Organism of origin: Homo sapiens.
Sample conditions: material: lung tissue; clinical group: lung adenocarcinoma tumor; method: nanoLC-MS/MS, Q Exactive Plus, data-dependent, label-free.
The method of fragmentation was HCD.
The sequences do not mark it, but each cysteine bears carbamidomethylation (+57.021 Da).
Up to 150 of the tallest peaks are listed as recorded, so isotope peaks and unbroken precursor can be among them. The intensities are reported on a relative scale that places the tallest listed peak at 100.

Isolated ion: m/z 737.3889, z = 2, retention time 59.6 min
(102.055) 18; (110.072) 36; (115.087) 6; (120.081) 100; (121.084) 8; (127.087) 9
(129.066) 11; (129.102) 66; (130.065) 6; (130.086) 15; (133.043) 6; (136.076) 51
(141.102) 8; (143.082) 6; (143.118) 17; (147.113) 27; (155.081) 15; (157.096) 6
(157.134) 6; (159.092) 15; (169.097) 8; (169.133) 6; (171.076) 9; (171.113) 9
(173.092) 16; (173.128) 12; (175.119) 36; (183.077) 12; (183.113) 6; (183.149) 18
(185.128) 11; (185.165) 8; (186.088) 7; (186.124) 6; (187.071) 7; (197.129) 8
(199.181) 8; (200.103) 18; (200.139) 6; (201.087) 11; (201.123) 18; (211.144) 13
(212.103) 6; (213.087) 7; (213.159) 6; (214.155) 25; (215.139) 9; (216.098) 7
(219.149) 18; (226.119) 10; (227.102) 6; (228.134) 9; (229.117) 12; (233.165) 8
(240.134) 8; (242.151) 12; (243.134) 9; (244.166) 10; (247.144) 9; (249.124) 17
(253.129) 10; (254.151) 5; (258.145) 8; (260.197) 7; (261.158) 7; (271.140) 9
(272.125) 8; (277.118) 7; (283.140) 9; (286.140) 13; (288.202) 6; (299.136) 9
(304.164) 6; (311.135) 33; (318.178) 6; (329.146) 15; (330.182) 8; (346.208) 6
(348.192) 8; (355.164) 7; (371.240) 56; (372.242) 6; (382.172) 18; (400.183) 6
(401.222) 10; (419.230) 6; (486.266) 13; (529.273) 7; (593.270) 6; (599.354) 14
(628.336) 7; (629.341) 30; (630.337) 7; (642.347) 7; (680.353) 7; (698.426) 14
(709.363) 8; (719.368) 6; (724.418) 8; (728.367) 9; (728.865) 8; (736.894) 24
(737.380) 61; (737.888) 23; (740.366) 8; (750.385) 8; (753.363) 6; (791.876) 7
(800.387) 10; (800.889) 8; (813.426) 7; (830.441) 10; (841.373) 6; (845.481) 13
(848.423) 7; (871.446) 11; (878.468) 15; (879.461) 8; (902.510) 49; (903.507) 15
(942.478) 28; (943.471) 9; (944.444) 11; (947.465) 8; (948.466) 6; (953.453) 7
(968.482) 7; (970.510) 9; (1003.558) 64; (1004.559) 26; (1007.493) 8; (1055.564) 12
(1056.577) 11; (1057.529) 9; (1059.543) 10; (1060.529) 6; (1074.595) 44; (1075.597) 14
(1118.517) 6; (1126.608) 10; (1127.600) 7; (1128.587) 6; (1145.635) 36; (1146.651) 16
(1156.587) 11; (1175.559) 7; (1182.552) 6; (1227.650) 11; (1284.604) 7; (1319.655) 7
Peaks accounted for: 102.06 (a1), 120.08 (F immonium), 121.08 (F immonium M+1), 173.09 (a2), 175.12 (y1), 183.08 (b2-H2O), 201.09 (b2), 271.14 (int. AQA), 304.16 (int. GFV), 311.14 (b3-H2O), 329.15 (b3), 371.24 (y3), 372.24 (y3 M+1), 382.17 (b4-H2O), 400.18 (b4), 486.27 (y4), 599.35 (y5), 628.34 (y12-H2O²⁺), 698.43 (y6), 845.48 (y7), 902.51 (y8), 903.51 (y8 M+1), 970.51 (b10-H2O), 1003.56 (y9), 1004.56 (y9 M+1), 1074.60 (y10), 1075.60 (y10 M+1), 1145.64 (y11)
Rank 1: EAQAATGFVIDPVR
Match probability: 99%
PTMs: none; Elemental formula: C65H104N18O21; Cleavages seen: 11 of 13; Protein's organism: Homo sapiens; Stretches of unproven order: E1-A2, P12-V13